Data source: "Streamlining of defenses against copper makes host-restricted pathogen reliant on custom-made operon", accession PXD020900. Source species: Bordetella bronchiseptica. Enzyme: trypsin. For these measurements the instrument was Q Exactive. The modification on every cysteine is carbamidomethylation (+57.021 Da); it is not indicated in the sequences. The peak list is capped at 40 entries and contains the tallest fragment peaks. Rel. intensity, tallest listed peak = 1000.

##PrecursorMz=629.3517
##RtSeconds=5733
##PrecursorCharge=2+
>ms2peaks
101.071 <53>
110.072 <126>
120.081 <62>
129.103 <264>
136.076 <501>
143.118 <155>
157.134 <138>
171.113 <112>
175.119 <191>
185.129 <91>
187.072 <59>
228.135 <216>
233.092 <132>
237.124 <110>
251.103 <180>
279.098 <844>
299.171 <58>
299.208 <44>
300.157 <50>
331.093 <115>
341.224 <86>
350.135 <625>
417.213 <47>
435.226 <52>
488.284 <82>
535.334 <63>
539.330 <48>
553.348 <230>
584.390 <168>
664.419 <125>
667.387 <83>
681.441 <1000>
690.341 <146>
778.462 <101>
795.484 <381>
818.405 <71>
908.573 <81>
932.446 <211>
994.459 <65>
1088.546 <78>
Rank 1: YDALNPPALRK
Confidence: confident, 99%
Modifications: none; Elemental formula: C57H92N16O16; Calculated mass: 1256.6877 Da; Mass error: +0.9 ppm; Explained intensity: 66%; Bonds covered: 5 of 10; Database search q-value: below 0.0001; Source protein: ABC transporter, substrate-binding protein, family 7 (L490_4178, A0ABR4RIB3); Residues: 281-291; Protein's organism: Bordetella bronchiseptica; Observed mass: 1256.689 Da; Order not fixed by the main ion series: Y1-D2, P7-K11
Ion assignments: 129.103: y1-H2O, 136.076: imm Y, 157.134: int. AL-CO, 185.129: int. AL, 187.072: int. DA, 251.103: a2, 279.098: b2, 299.171: int. ALN, 300.157: int. DAL, 341.224: y6²⁺, 350.135: b3, 535.334: int. PPALR, 584.390: y5, 664.419: y6-NH3, 681.441: y6, 778.462: y7-NH3, 795.484: y7, 908.573: y8
Probable second peptide in the scan: GLGVNQSDLAER, charge 2, m/z 629.82; its peaks: 171.113: b2, 175.119: y1, 228.135: b3, 488.284: y4, 690.341: y6, 818.405: y7, 932.446: y8